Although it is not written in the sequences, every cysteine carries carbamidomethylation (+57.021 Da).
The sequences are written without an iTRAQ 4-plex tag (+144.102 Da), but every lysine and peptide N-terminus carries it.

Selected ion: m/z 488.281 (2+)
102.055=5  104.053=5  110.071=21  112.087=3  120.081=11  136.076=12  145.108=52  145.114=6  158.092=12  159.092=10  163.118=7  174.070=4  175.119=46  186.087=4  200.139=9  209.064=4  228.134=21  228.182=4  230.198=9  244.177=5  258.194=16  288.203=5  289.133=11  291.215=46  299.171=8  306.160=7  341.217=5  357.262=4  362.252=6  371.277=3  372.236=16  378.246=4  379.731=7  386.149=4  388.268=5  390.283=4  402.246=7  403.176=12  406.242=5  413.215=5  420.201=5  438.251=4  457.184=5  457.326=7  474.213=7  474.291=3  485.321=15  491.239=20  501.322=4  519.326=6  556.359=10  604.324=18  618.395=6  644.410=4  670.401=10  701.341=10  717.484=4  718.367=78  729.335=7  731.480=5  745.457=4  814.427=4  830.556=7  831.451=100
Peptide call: INIANMR (near certain)
Modified residues: only the fixed ones
Formula: C38[13C]3H74N13[15N]O11S
Theoretical neutral mass: 974.5453 Da
Share of listed intensity explained: 54%
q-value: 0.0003
Protein match: Adaptin ear-binding coat-associated protein 2 (Necap2, Q9D1J1)
Residues: 160-166
Protein's organism: Mus musculus
Neutral mass: 974.547 Da
Residues whose order the peaks leave open: none
What each peak is:
718.37 y6
145.11 cleaved tag
175.12 y1
228.13 NI internal
491.24 y4
604.32 y5
258.19 b1
372.24 b2
485.32 b3
158.09 y1-17
403.18 y3-17
289.13 y2-17
556.36 b4
701.34 y6-17
670.40 b5
230.20 a1
200.14 NI-28 internal
299.17 NIA internal
457.33 a3
306.16 y2
474.21 y4-17
104.05 Imm-M
413.22 NIAN internal
420.20 y3
186.09 AN internal
112.09 Imm-R-17

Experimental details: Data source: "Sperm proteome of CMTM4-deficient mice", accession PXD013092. Sample source (organism): Mus musculus. Experimental condition: material: sperm; itraq mix: Cmtm4 knockout and wild type. enzyme=trypsin. Instrument for these spectra: Q Exactive.